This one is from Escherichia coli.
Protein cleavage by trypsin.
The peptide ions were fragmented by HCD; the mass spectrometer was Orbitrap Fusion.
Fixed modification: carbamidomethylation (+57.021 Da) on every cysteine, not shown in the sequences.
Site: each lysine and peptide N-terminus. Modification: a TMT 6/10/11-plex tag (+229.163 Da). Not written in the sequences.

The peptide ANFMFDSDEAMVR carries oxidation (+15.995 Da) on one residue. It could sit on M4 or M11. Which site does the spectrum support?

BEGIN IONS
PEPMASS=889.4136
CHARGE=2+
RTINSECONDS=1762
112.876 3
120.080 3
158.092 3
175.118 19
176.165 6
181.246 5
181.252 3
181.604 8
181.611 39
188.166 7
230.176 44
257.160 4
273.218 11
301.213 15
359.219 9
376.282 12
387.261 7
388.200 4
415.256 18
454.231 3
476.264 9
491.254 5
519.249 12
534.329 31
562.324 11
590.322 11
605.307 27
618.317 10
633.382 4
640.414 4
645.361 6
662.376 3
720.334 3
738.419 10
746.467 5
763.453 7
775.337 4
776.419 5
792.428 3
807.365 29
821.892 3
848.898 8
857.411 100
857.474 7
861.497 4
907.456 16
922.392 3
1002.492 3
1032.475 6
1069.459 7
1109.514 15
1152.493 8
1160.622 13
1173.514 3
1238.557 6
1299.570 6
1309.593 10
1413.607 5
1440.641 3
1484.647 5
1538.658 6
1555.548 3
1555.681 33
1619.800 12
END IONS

With the modification at M4, the peptide reads ANFM[Oxidation]FDSDEAMVR. Ion evidence (y4 at 476.264, y5 at 605.307 and y7 at 807.365) fits M4, not M11.

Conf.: very strong
Assigned peaks:
m/z 175.118: y1
m/z 476.264: y4
m/z 605.307: y5
m/z 720.334: y6
m/z 807.365: y7
m/z 922.392: y8
m/z 1069.459: y9
m/z 1173.514: b8
m/z 158.092: y1-NH3
m/z 257.160: y2-NH3
m/z 388.200: y3-NH3
m/z 1152.493: y10-CH4SO
m/z 1299.570: y11-CH4SO
m/z 1413.607: y12-CH4SO
m/z 792.428: b5-CH4SO
m/z 907.456: b6-CH4SO
m/z 1109.514: b8-CH4SO
m/z 1238.557: b9-CH4SO
m/z 1309.593: b10-CH4SO
m/z 857.411: parent-CH4SO^2
m/z 120.080: Imm-F